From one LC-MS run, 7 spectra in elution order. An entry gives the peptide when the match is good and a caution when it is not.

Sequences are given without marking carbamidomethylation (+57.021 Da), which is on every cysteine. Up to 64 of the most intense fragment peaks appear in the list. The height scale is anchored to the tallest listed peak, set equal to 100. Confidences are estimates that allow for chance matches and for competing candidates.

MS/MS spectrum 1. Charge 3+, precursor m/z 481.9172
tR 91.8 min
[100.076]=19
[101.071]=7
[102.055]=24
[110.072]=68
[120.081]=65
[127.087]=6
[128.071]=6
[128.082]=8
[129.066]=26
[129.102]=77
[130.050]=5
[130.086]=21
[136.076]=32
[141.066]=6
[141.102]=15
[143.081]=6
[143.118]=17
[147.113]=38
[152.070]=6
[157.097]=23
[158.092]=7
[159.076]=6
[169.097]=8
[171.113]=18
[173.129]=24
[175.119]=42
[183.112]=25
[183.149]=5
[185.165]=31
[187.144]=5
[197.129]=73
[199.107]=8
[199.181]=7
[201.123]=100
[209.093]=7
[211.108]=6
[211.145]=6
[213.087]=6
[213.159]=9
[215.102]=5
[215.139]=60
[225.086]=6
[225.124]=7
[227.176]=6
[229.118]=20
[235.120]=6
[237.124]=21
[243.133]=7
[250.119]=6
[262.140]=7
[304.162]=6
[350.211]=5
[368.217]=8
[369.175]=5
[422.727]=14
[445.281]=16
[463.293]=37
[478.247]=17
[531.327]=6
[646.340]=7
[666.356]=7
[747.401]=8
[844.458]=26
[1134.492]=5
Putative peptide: EIDIEPTDKVER (very high)
Precursor mass error: +3.1 ppm
Explained intensity: 20%
Protein: Ubiquitin-like protein NEDD8 (LOC121468783, A0A674H9M7)
Observed mass: 1442.730 Da
Peptide ends: one end was not made by the enzyme
Residues the ladder does not order: E1-I2, D3-E5, K9-V10
Ions assigned: a1 102.055, y1-NH3 158.092, y1 175.119, a2 215.139, b2-H2O 225.124, b2 243.133, y2 304.162, y7^2 422.727, y8-H2O^2 478.247, y4 531.327, y5 646.340, y6 747.401, y7 844.458

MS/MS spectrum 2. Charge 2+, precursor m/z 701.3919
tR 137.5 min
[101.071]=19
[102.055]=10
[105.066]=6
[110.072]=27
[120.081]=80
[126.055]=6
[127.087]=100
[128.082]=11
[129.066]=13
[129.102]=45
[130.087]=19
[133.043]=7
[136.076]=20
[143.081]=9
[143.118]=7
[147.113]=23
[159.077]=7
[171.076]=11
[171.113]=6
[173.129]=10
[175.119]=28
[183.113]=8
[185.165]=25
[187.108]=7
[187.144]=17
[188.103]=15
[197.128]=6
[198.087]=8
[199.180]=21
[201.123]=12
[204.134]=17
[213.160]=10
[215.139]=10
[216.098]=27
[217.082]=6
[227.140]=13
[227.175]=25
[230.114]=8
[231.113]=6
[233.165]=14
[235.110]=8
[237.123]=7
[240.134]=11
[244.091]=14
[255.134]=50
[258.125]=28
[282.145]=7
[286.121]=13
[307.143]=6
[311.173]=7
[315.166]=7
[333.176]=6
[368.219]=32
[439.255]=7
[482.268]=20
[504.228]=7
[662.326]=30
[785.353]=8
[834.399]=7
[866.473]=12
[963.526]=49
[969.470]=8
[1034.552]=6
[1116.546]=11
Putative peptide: [Delta:H(2)C(2)]-VELAPPSPAEIPR (very low)
Observed mass: 1400.769 Da
Ions assigned: imm E 102.055, y1 175.119, a2 227.140, b2-H2O 237.123, b2 255.134, PPS internal 282.145, b3 368.219, b4 439.255, y9^2 482.268, y8 866.473, y9 963.526

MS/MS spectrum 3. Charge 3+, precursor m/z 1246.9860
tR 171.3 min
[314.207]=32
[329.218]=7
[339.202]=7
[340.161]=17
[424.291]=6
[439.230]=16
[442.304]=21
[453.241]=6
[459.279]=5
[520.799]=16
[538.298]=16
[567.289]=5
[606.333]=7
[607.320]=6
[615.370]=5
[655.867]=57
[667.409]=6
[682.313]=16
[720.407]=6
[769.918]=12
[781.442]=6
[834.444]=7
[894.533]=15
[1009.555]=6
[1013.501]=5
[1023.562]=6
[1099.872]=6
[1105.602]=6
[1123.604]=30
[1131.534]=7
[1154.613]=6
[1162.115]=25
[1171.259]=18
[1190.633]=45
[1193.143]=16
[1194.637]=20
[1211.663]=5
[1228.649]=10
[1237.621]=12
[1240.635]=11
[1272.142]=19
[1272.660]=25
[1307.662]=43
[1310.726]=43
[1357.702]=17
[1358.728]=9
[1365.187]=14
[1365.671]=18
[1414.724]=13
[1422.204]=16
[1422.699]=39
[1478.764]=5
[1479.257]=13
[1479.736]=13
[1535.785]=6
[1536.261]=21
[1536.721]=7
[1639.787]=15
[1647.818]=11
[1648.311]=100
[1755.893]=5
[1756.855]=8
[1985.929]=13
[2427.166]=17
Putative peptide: LISKPQNLNDAYGPPSNFLEIDVGNP[Oxidation]QTVGVGRGR (very low) / LISKPQNLNDAYGP[Oxidation]PSNFLEIDVGNPQTVGVGRGR (very low) / LISKPQNLNDAYGPP[Oxidation]SNFLEIDVGNPQTVGVGRGR (very low)
The fragments leave the site open.
Observed mass: 3737.936 Da
Ions assigned for the leading candidate: b3 314.207, ISK internal 329.218, PQN internal 340.161, b4-H2O 424.291, b4 442.304, PQNL internal 453.241, PQNLN internal 567.289, y12^2 607.320, b6 667.409, PQNLND internal 682.313, b7 781.442, b8 894.533, b10-H2O 1105.602, b10 1123.604, b11 1194.637, b12 1357.702, b13 1414.724, y28^2 1479.736, b31^2 1647.818, y33^2 1756.855

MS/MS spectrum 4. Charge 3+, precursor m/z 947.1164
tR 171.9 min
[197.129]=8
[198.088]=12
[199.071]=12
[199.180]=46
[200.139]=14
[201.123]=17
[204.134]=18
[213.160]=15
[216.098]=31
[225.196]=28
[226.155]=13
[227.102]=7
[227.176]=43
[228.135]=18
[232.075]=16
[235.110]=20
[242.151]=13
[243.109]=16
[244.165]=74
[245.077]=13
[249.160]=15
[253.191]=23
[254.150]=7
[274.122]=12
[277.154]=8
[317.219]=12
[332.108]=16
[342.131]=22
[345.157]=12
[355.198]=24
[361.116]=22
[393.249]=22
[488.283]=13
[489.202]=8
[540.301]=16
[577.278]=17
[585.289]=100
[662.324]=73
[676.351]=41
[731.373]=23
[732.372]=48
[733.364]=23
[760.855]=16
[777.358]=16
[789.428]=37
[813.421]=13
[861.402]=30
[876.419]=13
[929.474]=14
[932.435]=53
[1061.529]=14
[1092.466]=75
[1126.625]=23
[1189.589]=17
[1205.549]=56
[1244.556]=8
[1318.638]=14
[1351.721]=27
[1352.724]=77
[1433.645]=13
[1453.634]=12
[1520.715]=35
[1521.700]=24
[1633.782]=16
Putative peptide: LYYHVLGTNQSEDILCAEFPDEPK selected as M+1 (very high)
Explained intensity: 61%
Protein: Prolyl endopeptidase (PREP, H0ZPP8)
Observed mass: 2838.327 Da (M+1 peak)
Residues the ladder does not order: L1-Y2, Y3-H4, G7-N9, S11-E12, E18-F19, P20-E22, P23-K24
Ions assigned: TN-H2O internal 198.088, IL-CO internal 199.180, VL internal 213.160, TN internal 216.098, y2-H2O 226.155, EP internal 227.102, IL internal 227.176, CA internal 232.075, NQ internal 243.109, y2 244.165, ED internal 245.077, a2 249.160, LC internal 274.122, b2 277.154, SED internal 332.108, PDE internal 342.131, LCA internal 345.157, y3-H2O 355.198, CAE internal 361.116, b4 577.278, y5 585.289, b5 676.351, b13^2 760.855, b6 789.428, y7 861.402, b8-H2O 929.474, y8 932.435, b9 1061.529, y9 1092.466, b10 1189.589, y10 1205.549, y11 1318.638, y12 1433.645, b13 1520.715, b14 1633.782

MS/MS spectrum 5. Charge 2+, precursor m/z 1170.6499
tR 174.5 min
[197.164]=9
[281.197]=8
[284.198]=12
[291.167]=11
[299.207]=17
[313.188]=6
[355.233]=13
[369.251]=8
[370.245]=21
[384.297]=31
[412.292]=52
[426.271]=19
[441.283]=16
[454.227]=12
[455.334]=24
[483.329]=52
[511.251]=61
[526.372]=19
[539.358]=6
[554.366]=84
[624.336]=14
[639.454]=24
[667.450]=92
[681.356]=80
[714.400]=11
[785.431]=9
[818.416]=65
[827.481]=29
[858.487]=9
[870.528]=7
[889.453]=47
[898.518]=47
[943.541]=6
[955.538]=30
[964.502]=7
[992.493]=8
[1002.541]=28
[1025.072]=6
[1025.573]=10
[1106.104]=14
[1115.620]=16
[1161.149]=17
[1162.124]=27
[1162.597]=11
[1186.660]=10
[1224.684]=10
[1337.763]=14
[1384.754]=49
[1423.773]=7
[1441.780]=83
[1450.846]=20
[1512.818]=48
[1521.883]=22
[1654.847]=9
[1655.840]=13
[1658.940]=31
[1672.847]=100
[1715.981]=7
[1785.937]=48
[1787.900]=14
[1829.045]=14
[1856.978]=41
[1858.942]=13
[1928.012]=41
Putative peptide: KGLIAAICAGPTALLAHGIGYGSK selected as M+1 (very high)
Explained intensity: 90%
Protein: protein deglycase (PARK7, H0YWD3)
Observed mass: 2339.285 Da (M+1 peak)
Residues the ladder does not order: G2-L3, P11-T12, G22-K24
Ions assigned: b3-H2O 281.197, GLI internal 284.198, y3 291.167, b3 299.207, GLIA internal 355.233, LIAA internal 369.251, a4 384.297, b4 412.292, y4 454.227, a5 455.334, b5 483.329, y5 511.251, a6 526.372, b6 554.366, y6 624.336, a7 639.454, b7 667.450, y7 681.356, y8 818.416, b8 827.481, b18^2 858.487, a9 870.528, y9 889.453, b9 898.518, b20^2 943.541, b10 955.538, y20^2 964.502, y10 1002.541, b21^2 1025.072, b21^2+i 1025.573, y23^2 1106.104, y11 1115.620, p-H2O^2 1161.149, y12 1186.660, b13 1224.684, b14 1337.763, y14 1384.754, y15-H2O 1423.773, y15 1441.780, b15 1450.846, y16 1512.818, b16 1521.883, y17-H2O 1654.847, y17-H2O+i 1655.840, b17 1658.940, y17 1672.847, y18 1785.937, b19 1829.045, y19 1856.978, y20 1928.012

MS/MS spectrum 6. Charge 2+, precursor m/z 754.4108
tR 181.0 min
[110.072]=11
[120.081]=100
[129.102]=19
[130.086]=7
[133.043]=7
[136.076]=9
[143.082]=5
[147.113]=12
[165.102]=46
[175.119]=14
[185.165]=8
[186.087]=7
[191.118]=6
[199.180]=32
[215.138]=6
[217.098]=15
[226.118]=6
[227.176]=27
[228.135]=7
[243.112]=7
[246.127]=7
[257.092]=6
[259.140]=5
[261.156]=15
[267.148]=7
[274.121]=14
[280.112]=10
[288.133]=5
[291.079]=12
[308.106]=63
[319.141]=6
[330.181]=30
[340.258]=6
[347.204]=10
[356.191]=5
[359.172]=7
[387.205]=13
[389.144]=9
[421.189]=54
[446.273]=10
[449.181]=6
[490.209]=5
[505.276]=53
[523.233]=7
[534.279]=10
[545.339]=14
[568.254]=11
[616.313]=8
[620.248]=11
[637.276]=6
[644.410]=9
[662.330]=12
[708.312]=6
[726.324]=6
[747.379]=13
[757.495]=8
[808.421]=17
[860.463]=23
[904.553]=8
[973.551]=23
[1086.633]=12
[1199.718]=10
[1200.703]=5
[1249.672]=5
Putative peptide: FCLLILNQPFNK selected as M+1 (very high)
Explained intensity: 60%
Protein: Thiamine pyrophosphokinase (TPK1, A0A674HMC1)
Observed mass: 1506.807 Da (M+1 peak)
Residues the ladder does not order: F1-C2, N7-Q8, P9-F10
Ions assigned: imm F 120.081, y1-H2O 129.102, y1-NH3 130.086, imm C(cam) 133.043, y1 147.113, LL-CO internal 199.180, QP internal 226.118, LL internal 227.176, LN internal 228.135, CL-CO internal 246.127, y2 261.156, CL internal 274.121, a2 280.112, b2 308.106, LLI internal 340.258, LNQ internal 356.191, PFN internal 359.172, CLL internal 387.205, b3 421.189, y4 505.276, b4 534.279, y5-NH3 616.313, y6 747.379, y7 860.463, y8 973.551, y9 1086.633, y10 1199.718

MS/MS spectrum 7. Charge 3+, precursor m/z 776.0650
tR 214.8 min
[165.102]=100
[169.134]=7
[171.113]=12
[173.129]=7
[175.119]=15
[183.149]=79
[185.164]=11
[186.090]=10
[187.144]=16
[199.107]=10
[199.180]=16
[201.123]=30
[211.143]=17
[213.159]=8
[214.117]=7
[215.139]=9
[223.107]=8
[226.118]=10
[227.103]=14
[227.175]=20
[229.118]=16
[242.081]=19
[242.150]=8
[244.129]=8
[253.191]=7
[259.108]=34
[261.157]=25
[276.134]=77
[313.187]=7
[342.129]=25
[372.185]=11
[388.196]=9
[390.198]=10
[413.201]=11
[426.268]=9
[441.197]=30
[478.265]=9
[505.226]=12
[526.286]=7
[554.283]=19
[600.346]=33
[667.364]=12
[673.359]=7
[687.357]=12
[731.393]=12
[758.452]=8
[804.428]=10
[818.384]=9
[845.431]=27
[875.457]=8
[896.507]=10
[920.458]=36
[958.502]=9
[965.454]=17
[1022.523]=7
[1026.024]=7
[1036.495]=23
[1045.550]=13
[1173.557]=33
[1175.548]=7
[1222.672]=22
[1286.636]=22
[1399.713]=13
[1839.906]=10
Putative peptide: FQPIPEDVILHAFEALDENK selected as M+1 (very high)
Explained intensity: 41%
Protein: EF-hand calcium binding domain 2 (EFCAB2, A0A674GKF8)
Observed mass: 2325.173 Da (M+1 peak)
Residues the ladder does not order: F1-Q2, P3-I4, P5-V8, E14-L16, N19-K20
Ions assigned: y2-NH3 244.129, b2-NH3 259.108, y2 261.157, b2 276.134, PED internal 342.129, y3-H2O 372.185, y3 390.198, PEDV internal 441.197, y4 505.226, PEDVI internal 554.283, PEDVIL internal 667.364, y7 818.384, b15-H2O^2 845.431, y16^2 920.458, y8 965.454, b9-NH3 1022.523, y9 1036.495, y10 1173.557, y11 1286.636, y12 1399.713, y16 1839.906

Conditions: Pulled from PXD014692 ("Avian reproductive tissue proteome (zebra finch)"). The sample under study is from Taeniopygia guttata. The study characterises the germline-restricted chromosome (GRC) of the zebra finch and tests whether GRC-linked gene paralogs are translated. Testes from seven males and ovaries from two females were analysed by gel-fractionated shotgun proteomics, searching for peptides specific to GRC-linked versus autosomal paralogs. Gonads dounced in RIPA buffer, 150 µg protein run on NuPAGE gel, 4 molecular-weight fractions per sample, in-gel trypsin digestion, StageTip desalting; EASY-nLC 1200 C18 215-min gradient, Q Exactive HF Top20 DDA, MaxQuant LFQ. Conditions of this sample: run type: fraction series; extract: RIPA buffer protein extract, SDS-PAGE in-gel tryptic digest. Digest: trypsin. The peptide ions were fragmented by HCD.